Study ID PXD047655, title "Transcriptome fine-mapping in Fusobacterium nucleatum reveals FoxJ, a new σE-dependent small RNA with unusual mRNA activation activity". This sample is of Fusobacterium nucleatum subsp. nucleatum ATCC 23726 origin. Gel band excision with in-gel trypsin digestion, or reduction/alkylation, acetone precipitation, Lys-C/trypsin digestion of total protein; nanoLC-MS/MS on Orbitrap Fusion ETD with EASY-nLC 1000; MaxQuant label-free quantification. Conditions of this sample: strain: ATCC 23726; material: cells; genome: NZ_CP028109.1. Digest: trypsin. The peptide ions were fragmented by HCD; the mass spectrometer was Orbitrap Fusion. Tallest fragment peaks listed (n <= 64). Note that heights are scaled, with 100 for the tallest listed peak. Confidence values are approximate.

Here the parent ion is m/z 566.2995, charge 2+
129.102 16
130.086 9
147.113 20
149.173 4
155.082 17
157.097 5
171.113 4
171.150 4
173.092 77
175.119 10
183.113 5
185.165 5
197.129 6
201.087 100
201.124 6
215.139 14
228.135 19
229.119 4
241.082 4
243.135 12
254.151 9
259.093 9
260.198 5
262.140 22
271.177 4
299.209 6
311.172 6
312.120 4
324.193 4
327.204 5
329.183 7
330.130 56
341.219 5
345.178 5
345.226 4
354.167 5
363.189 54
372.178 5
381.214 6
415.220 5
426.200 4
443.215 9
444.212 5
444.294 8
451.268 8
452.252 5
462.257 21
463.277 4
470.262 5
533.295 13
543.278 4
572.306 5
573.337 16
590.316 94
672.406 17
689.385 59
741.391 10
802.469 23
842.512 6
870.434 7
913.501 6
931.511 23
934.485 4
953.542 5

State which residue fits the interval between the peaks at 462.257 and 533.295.
It works out to 71.038, which fits alanine (A) (residue mass 71.037).

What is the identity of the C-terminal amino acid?
It is lysine (K).

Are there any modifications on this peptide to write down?
No modification to report.

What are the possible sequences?
AEELVGAVTDK (almost certain, 99%)

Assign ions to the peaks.
- 147.113: y1
- 262.140: y2
- 363.189: y3
- 462.257: y4
- 533.295: y5
- 590.316: y6
- 689.385: y7
- 802.469: y8
- 931.511: y9
- 201.087: b2
- 330.130: b3
- 443.215: b4
- 129.102: y1-H2O
- 130.086: y1-NH3
- 345.178: y3-H2O
- 572.306: y6-H2O
- 913.501: y9-H2O
- 312.120: b3-H2O
- 173.092: a2
- 415.220: a4
- 157.097: int. VG
- 171.113: int. AV
- 183.113: int. VT-H2O
- 201.124: int. VT
- 215.139: int. EL-CO
- 228.135: int. VGA
- 241.082: int. EE-H2O
- 243.135: int. EL
- 259.093: int. EE
- 327.204: int. VGAV
- 329.183: int. GAVT
- 341.219: int. LVGA
- 354.167: int. EEL-H2O
- 372.178: int. EEL

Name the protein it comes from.
Late embryogenesis abundant protein (HMPREF0397_1451, D5RE16), residues 11 to 21.